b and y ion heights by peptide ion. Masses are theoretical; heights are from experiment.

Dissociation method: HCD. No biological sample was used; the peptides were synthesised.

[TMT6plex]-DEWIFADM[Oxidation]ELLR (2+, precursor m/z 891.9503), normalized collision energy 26
1106.536 [100.0] (b7)
773.403 [66.7] (b4)
677.365 [66.7] (y5)
660.319 [33.3] (b3)
474.240 [33.3] (b2)
345.197 [33.3] (b1)
175.119 [33.3] (y1)

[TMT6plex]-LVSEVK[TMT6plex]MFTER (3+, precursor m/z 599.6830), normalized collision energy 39
1355.719 [3.0] (y9)
1040.576 [8.0] (y6)
811.965 [60.0] (b10(2+))
757.466 [8.0] (b5)
747.444 [25.0] (b9(2+))
727.897 [52.0] (y10(2+))
696.920 [35.0] (b8(2+))
683.318 [8.0] (y5)
678.363 [28.0] (y9(2+))
658.397 [31.0] (b4)
634.847 [7.0] (y8(2+))
623.386 [52.0] (b7(2+))
570.326 [37.0] (y7(2+))
557.865 [77.0] (b6(2+))
552.278 [8.0] (y4)
529.355 [10.0] (b3)
520.792 [7.0] (y6(2+))
442.323 [27.0] (b2)
405.209 [7.0] (y3)
343.254 [47.0] (b1)
304.162 [5.0] (y2)
175.119 [100.0] (y1)

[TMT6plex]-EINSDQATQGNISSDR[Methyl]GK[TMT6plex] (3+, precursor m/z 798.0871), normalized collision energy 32
1789.840 [8.0] (b15)
1387.665 [5.0] (b11)
1216.601 [6.0] (b9)
1176.653 [8.0] (y9)
1088.542 [7.0] (b8)
1017.524 [34.0] (y17(2+))
1008.993 [7.0] (b17(2+))
987.494 [20.0] (b7)
960.982 [44.0] (y16(2+))
916.457 [17.0] (b6)
903.961 [23.0] (y15(2+))
892.505 [12.0] (y6)
860.445 [12.0] (y14(2+))
802.931 [93.0] (y13(2+))
788.399 [83.0] (b5)
738.902 [16.0] (y12(2+))
703.383 [19.0] (y11(2+))
673.372 [6.0] (b4)
652.860 [8.0] (y10(2+))
603.414 [6.0] (y3)
588.830 [16.0] (y9(2+))
586.340 [16.0] (b3)
560.320 [4.0] (y8(2+))
503.298 [5.0] (y7(2+))
472.297 [26.0] (b2)
446.756 [6.0] (y6(2+))
433.297 [14.0] (y2)
376.276 [5.0] (y1)
359.213 [44.0] (b1)
302.211 [100.0] (y3(2+))

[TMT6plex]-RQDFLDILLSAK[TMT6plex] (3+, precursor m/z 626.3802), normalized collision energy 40
1230.704 [2.0] (b8)
1117.620 [5.0] (b7)
1004.536 [23.0] (b6)
889.509 [1.0] (b5)
873.597 [3.0] (y6)
776.425 [2.0] (b4)
760.513 [7.0] (y5)
647.429 [22.0] (y4)
629.357 [4.0] (b3)
615.856 [6.0] (b8(2+))
559.314 [13.0] (b7(2+))
534.345 [36.0] (y3)
502.772 [100.0] (b6(2+))
447.313 [13.0] (y2)
445.258 [4.0] (b5(2+))
388.716 [5.0] (b4(2+))
386.271 [2.0] (b1)
376.276 [12.0] (y1)
315.182 [28.0] (b3(2+))

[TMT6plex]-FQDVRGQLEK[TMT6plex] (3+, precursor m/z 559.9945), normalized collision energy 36
803.482 [8.0] (y5)
746.461 [1.0] (y4)
719.393 [3.0] (b4)
651.854 [3.0] (b9(2+))
651.372 [3.0] (y9(2+))
620.324 [57.0] (b3)
618.402 [6.0] (y3)
587.333 [2.0] (b8(2+))
529.830 [100.0] (y7(2+))
505.318 [10.0] (y2)
480.295 [2.0] (y6(2+))
438.250 [3.0] (b5(2+))
377.239 [4.0] (b1)
376.276 [7.0] (y1)

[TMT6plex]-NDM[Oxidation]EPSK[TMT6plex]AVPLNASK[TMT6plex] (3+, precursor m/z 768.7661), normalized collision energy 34
1028.630 [5.0] (y8)
957.593 [7.0] (y7)
923.529 [5.0] (y13(2+))
858.525 [100.0] (y6)
850.011 [3.0] (y12(2+))
828.955 [4.0] (b11(2+))
785.490 [30.0] (y11(2+))
761.472 [6.0] (y5)
735.318 [8.0] (b4)
723.887 [63.0] (b9(2+))
693.448 [7.0] (y9(2+))
674.353 [39.0] (b8(2+))
648.388 [19.0] (y4)
638.834 [10.0] (b7(2+))
534.345 [12.0] (y3)
479.300 [2.0] (y7(2+))
463.308 [15.0] (y2)
459.240 [26.0] (b2)
429.766 [9.0] (y6(2+))
376.276 [12.0] (y1)
344.213 [8.0] (b1)

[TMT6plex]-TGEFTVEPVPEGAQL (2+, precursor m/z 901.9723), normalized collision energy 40
1189.630 [6.0] (b9)
1090.562 [24.0] (b8)
993.509 [67.0] (b7)
864.466 [45.0] (b6)
765.398 [100.0] (b5)
664.350 [53.0] (b4)
614.314 [22.0] (y6)
517.282 [66.0] (b3)
388.239 [11.0] (b2)
331.218 [17.0] (b1)
260.160 [13.0] (y2)
132.102 [9.0] (y1)

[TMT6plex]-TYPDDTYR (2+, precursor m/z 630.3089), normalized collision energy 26
1085.499 [21.0] (b7)
929.400 [18.0] (y7)
922.436 [18.0] (b6)
821.388 [94.0] (b5)
766.337 [18.0] (y6)
706.361 [77.0] (b4)
554.257 [74.0] (y4)
494.281 [22.0] (b2)
439.230 [100.0] (y3)
338.182 [3.0] (y2)
331.218 [15.0] (b1)
175.119 [29.0] (y1)

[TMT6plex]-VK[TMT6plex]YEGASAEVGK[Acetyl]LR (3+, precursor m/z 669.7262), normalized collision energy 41
1393.773 [2.0] (b9)
1321.675 [9.0] (y12)
1264.730 [2.0] (b8)
1193.693 [1.0] (b7)
1158.611 [11.0] (y11)
1106.661 [2.0] (b6)
1029.569 [28.0] (y10)
978.602 [3.0] (b4)
972.547 [6.0] (y9)
917.030 [3.0] (b13(2+))
901.510 [14.0] (y8)
849.560 [2.0] (b3)
839.970 [12.0] (y13(2+))
814.478 [10.0] (y7)
775.435 [6.0] (b11(2+))
746.924 [7.0] (b10(2+))
743.441 [11.0] (y6)
697.390 [45.0] (b9(2+))
686.497 [5.0] (b2)
632.869 [22.0] (b8(2+))
614.398 [36.0] (y5)
597.350 [40.0] (b7(2+))
553.834 [22.0] (b6(2+))
518.316 [24.0] (b5(2+))
515.330 [25.0] (y4)
489.805 [32.0] (b4(2+))
458.309 [5.0] (y3)
425.284 [13.0] (b3(2+))
343.752 [30.0] (b2(2+))
329.239 [48.0] (b1)
288.203 [13.0] (y2)
175.119 [100.0] (y1)